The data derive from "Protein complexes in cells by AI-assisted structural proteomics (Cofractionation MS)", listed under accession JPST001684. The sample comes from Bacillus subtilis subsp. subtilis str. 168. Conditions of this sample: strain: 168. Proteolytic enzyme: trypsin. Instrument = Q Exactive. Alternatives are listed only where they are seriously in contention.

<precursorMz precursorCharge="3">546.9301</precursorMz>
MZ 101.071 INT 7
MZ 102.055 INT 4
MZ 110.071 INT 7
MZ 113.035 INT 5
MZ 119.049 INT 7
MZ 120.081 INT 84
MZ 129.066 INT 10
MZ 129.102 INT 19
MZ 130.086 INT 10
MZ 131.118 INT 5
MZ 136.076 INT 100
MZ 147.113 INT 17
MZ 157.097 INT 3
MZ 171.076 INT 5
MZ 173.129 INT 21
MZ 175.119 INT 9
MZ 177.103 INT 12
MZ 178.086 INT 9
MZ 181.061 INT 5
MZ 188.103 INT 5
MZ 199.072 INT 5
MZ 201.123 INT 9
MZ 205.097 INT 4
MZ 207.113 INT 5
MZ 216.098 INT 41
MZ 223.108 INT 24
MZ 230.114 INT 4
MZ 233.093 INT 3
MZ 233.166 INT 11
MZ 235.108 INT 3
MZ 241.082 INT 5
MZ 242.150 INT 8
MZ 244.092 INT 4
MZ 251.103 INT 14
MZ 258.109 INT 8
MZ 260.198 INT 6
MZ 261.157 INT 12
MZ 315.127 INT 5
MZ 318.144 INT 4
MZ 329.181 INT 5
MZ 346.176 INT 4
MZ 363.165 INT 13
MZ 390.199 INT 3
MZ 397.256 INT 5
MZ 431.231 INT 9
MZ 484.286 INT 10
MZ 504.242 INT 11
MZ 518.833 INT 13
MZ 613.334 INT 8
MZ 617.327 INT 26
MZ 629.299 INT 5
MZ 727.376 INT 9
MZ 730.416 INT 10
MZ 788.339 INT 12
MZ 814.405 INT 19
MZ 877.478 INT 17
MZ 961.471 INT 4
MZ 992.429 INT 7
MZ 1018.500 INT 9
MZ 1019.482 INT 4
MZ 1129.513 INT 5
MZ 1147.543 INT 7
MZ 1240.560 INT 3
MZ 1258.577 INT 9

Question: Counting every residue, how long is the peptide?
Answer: 14 residues long.

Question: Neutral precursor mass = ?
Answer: Evaluating 3 × (m/z − 1.00728) gives 1637.768 Da.

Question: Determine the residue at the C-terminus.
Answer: K, lysine.

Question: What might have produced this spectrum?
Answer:
#1 YSIQEGFSNESHLK	almost certain, 99%

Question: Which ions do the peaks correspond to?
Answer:
101.071 → imm(Q)
102.055 → imm(E)
110.071 → imm(H)
120.081 → imm(F)
129.102 → y_1-H2O
130.086 → y_1-NH3
136.076 → imm(Y)
147.113 → y_1
173.129 → int SI-CO
177.103 → int GF-CO
201.123 → int SI
205.097 → int GF
207.113 → int FS-CO
216.098 → int NE-CO
223.108 → a_2
230.114 → int QE-CO
233.093 → b_2-H2O
235.108 → int FS
242.150 → int IQ
244.092 → int NE
251.103 → b_2
258.109 → int QE
260.198 → y_2
329.181 → int SIQ
346.176 → b_3-H2O
397.256 → y_3
484.286 → y_4
613.334 → y_5
629.299 → y_11-H2O 2+
727.376 → y_6
814.405 → y_7
961.471 → y_8
1018.500 → y_9
1129.513 → y_10-H2O
1147.543 → y_10
1258.577 → y_11-NH3

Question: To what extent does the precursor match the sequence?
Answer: Theoretical m/z = 546.9301, thus error = 0.0 ppm.

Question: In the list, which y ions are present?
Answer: y1, y2, y3, y4, y5, y6, y7, y8, y9 and y10.